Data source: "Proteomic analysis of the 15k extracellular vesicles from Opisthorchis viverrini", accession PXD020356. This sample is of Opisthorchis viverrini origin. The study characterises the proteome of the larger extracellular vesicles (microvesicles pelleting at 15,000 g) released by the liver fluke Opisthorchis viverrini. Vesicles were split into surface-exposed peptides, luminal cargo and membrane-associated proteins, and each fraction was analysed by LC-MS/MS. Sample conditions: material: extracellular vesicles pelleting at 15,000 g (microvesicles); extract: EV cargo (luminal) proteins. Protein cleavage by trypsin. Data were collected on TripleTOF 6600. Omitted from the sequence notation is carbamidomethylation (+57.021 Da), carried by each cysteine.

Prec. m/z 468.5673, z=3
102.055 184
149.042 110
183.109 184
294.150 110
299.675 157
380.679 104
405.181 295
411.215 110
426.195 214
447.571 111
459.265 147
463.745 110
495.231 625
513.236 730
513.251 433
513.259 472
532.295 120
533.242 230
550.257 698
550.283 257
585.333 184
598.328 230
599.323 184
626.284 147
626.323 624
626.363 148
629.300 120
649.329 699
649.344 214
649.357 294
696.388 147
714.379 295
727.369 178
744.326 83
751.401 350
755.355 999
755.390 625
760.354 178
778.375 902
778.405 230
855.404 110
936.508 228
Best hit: RGPDSIEVQQM[Oxidation]K (confidence 99%)
Formula: C57H98N18O21S; Matched intensity: 59%; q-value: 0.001; From protein: FERM domain-containing protein (T265_01853, A0A074ZYC4); Neutral mass: 1402.680 Da; Residues the ladder does not order: R1-S5
Matched peaks: 294.150 y2 +M[Oxidation]K, 550.257 y4 +QQ, 649.329 y5 +V, 778.375 y6 +E, 513.236 b5, 626.323 b6 +I, 755.355 b7 +E, 629.300 b11^2+, 405.181 y3-17, 533.242 y4-17, 585.333 y5-64, 714.379 y6-64, 760.354 y6-18, 380.679 y6-18^2+, 495.231 b5-18, 598.328 a6, 727.369 a7, 102.055 imm(E)